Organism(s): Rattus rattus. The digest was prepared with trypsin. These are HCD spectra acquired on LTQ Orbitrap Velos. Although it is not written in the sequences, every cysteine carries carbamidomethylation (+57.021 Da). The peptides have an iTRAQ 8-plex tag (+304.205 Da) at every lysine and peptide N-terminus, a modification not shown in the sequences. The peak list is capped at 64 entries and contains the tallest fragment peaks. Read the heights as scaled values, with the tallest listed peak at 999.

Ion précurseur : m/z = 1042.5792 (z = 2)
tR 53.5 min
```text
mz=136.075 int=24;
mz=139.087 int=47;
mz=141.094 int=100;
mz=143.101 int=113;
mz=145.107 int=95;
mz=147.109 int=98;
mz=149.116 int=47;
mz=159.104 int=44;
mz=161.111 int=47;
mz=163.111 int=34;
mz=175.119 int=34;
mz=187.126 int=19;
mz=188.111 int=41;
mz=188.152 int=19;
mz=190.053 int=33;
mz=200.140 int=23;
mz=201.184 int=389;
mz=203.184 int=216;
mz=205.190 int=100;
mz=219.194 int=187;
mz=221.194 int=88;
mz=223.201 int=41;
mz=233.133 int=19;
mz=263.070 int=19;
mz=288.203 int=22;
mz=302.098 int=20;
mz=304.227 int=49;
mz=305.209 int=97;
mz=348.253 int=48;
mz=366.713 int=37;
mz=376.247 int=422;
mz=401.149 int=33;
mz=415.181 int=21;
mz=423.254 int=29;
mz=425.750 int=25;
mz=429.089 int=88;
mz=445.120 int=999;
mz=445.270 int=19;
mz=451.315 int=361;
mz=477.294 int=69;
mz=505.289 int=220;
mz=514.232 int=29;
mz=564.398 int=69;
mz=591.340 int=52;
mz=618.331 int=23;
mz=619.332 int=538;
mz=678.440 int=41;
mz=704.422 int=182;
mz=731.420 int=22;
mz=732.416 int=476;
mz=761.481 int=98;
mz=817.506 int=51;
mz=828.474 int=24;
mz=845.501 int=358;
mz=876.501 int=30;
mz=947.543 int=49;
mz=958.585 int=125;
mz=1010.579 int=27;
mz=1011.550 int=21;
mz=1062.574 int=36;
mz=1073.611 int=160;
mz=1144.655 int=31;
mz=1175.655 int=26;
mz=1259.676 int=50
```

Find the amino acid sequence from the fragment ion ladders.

At charge 2+, a precursor m/z of 1042.5792 gives a neutral mass of 2083.144 Da.

y ladder as read from the C-terminus, with water plus a proton (19.018) as the base:
y1 451.315: +432.297 = K(+304.21)
y2 564.398: +113.083 = L/I
y3 678.440: +114.042 = N
y 1011.550: +333.110 = tentatively M(+15.99) + W, order unknown
End of the y ladder to MH+: 1072.60 = residues left unassigned

Starting from a proton (1.007), the b series reads from the N-terminus:
b1 376.247: +375.240 = A with the terminal +304.21
b2 505.289: +129.042 = E
b3 619.332: +114.043 = N
b4 732.416: +113.084 = L/I
b5 845.501: +113.085 = L/I
b6 958.585: +113.084 = L/I
b7 1073.611: +115.026 = D
b8 1144.655: +71.044 = A
b9 1259.676: +115.021 = D

The complement of y 678.440 lies 147.04 from b 1259.676: M(+15.99)

AENLLLDADM(+15.99)NIK, calculated mass 2083.144 Da, is the peptide that was matched. The masses do not tell L from I, so that choice is not read from the ladders.

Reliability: 0.99
Marked peaks: internal DM(+15.99) at 263.070, internal DAD at 302.098, intact tag at 305.209, a1+ at 348.253, b1+ at 376.247, internal LDAD at 415.181, y1+ at 451.315, a2+ at 477.294, b2+ at 505.289, y2+ at 564.398, a3+ at 591.340, b3+ at 619.332, y3+ at 678.440, a4+ at 704.422, b4+ at 732.416, y4-CH4SO+ at 761.481, a5+ at 817.506, b5-NH3+ at 828.474, b5+ at 845.501, y5-CH4SO+ at 876.501, y6-CH4SO+ at 947.543, b6+ at 958.585, precursor-CH4SO++ at 1010.579, y6+ at 1011.550, y7-CH4SO+ at 1062.574, b7+ at 1073.611, b8+ at 1144.655, y8-CH4SO+ at 1175.655, b9+ at 1259.676